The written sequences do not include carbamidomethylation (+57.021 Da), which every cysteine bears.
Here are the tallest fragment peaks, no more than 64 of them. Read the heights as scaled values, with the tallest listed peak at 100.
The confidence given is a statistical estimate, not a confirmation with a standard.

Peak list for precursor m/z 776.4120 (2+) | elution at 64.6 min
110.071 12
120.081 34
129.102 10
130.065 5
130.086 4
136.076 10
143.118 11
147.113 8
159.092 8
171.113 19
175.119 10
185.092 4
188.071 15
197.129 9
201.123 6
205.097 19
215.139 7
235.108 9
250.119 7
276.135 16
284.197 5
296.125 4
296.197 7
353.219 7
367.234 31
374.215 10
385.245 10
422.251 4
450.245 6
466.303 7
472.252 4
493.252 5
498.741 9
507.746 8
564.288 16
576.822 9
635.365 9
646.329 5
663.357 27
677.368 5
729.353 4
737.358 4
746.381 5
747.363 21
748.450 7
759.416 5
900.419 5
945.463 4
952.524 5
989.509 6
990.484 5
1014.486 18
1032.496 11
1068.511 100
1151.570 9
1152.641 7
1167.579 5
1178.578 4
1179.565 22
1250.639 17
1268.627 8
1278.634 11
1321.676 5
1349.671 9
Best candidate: AVITVPAYFTDAQR
Estimated confidence: 99%
Mods: none
Monoisotopic mass: 1550.8093 Da
Precursor mass error: +0.1 ppm
Bonds covered: 8 of 13
From protein: Chaperone protein DnaK (dnaK, A0A857DFR9)
Species: Dehalobacter restrictus
Measured neutral mass: 1550.809 Da
Cleavage: one end was not made by the enzyme
Order taken from the database: A1-V2, P6-A7, F9-D11, A12-Q13
Interpreted peaks: imm(F) 120.081; imm(Y) 136.076; a(2) 143.118; b(2) 171.113; y(1) 175.119; int. VP 197.129; int. TV 201.123; int. IT 215.139; int. AY 235.108; b(3) 284.197; b(4)-H2O 367.234; y(3) 374.215; b(4) 385.245; b(5)-H2O 466.303; y(6) 737.358; y(7) 900.419; y(9) 1068.511; y(10) 1167.579; y(11) 1268.627

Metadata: Proteins were digested with trypsin. The spectra come from Orbitrap Exploris 480, and fragmentation was by HCD.